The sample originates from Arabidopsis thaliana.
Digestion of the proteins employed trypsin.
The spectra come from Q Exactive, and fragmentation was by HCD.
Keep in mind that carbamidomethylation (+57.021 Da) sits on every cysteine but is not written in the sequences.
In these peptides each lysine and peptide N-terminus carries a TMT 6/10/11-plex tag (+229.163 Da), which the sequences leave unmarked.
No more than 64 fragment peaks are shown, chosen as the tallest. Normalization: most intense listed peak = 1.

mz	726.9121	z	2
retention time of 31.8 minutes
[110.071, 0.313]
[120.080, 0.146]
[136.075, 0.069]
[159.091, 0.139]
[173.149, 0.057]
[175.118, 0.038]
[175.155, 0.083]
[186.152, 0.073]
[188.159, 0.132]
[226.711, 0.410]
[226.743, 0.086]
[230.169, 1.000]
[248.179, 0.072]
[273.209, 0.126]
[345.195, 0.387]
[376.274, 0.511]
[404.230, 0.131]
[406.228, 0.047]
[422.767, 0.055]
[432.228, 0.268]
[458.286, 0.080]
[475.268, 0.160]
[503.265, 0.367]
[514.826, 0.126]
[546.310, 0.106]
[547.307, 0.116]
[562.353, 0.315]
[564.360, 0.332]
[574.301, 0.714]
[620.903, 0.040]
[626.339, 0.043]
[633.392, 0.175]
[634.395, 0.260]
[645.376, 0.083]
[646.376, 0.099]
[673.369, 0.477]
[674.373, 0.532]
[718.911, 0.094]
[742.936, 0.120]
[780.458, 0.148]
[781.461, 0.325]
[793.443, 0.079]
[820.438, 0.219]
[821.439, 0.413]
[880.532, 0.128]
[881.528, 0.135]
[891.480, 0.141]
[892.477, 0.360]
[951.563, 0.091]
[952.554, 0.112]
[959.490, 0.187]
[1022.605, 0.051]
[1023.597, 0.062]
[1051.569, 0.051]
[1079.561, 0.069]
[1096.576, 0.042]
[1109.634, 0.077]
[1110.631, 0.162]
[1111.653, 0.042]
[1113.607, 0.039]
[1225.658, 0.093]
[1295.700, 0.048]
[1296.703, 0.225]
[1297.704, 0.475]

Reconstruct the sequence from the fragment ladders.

From precursor m/z 726.9121 and charge 2+, the neutral mass comes to 1451.810 Da.

y series, read from the C-terminus, beginning at water plus a proton (19.018):
y1 376.274: +357.256 = K(+229.16)
y2 562.353: +186.079 = W
y3 633.392: +71.039 = A
y4 780.458: +147.066 = F
From the end of the y ladder to the whole peptide (MH+): 672.36 = an open gap

b ions, from the N-terminus, starting at a proton (1.007):
b1 345.195: +344.188 = D with the terminal +229.16
b2 432.228: +87.033 = S
b3 503.265: +71.037 = A
b4 574.301: +71.036 = A
b5 673.369: +99.068 = V
b6 820.438: +147.069 = F
b7 891.480: +71.042 = A
MH+ - H2O - last b ion: 543.33 = a gap that could be K(+229.16) + W

Assigned peptide DSAAVFAWK, theoretical mass 1451.818 Da.

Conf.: very high
Annotated peaks:
230.17	cleaved tag
574.30	b4
376.27	y1
673.37	b5
345.20	b1
503.27	b3
562.35	y2
432.23	b2
820.44	b6
633.39	y3
475.27	a3
780.46	y4
120.08	F immonium
891.48	b7
159.09	W immonium
404.23	a2
546.31	y8-NH3(2+)
645.38	a5